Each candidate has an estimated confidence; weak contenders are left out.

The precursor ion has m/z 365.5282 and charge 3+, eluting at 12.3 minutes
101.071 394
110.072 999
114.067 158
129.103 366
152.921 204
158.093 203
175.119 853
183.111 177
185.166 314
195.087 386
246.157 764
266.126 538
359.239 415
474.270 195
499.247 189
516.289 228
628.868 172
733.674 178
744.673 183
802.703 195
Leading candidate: AGHINQDLAR (very high, 99%)
Elemental formula: C45H75N17O15
Theoretical neutral mass: 1093.5629 Da
Explained intensity: 67%
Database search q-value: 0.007
Observed mass: 1093.563 Da
Order not shown by the fragments: A1-H3, I4-Q6
Identified fragments:
immonium H	110.072
y1	175.119
y2	246.157
b3	266.126
y3	359.239
a2	101.071
int. GH	195.087
y1-NH3	158.093
y4	474.270

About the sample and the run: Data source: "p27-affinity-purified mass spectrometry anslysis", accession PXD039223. Flag-tagged p27 was expressed in HEK293T cells and immunoprecipitated with anti-Flag antibody to identify p27 post-translational modification sites by mass spectrometry. An IgG immunoprecipitation serves as control. Recorded for this sample: organism: Homo sapiens; strain: HEK293T; material: cells; genotype: overexpression of Flag-tagged p27 (CDKN1B); treatment: IgG control immunoprecipitation; extract: immunoprecipitate. The digestion used trypsin. Mass spectrometer Q Exactive HF, fragmentation HCD.